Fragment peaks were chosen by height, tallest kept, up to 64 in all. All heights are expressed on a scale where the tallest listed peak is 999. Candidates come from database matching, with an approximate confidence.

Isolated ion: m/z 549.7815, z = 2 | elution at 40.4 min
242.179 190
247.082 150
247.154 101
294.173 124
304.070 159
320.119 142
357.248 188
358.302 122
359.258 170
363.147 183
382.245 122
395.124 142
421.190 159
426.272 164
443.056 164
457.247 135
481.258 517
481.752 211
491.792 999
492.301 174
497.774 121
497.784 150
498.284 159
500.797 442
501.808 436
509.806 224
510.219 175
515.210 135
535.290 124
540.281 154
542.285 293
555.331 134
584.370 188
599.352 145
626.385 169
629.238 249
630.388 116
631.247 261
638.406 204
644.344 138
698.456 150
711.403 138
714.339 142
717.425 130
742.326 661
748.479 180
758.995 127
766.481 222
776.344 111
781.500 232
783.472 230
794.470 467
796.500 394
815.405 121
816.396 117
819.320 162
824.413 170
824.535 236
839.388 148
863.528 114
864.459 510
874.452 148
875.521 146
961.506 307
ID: HPS[+79.9663]LGGLPIK (confidence 0.99)
Modifications: phosphorylation on S3
Elemental formula: C47H80N13O15P
Calculated mass: 1097.5634 Da
Precursor mass error: -13.6 ppm
Explained intensity: 28%
Cleavages seen: 6 of 9
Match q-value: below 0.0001
Measured neutral mass: 1097.548 Da
Order not fixed by the main ion series: S3-L4, I9-K10
Ion assignments:
ion	m/z
y3	357.248
y9^2	481.258
precursor-98^2	500.797
b4	515.210
y6	584.370
b6	629.238
b7-98	644.344
b7	742.326
y8-98	766.481
b8	839.388
y9-98	863.528
y8	864.459
y9	961.506

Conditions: organism=Homo sapiens. The peptides result from digestion with trypsin. The measurements were made on autoflex.